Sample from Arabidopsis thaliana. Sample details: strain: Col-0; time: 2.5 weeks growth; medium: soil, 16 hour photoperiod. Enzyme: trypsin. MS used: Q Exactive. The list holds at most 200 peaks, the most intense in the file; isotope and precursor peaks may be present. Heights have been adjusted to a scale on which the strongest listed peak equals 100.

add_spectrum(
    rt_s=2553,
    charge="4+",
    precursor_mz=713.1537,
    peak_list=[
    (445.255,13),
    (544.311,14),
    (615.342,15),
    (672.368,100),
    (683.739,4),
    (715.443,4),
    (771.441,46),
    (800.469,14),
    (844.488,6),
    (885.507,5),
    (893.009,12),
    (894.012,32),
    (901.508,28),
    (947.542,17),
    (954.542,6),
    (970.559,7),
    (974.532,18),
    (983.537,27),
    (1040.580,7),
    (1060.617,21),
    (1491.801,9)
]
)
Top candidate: none found
Precursor neutral mass: 2848.586 Da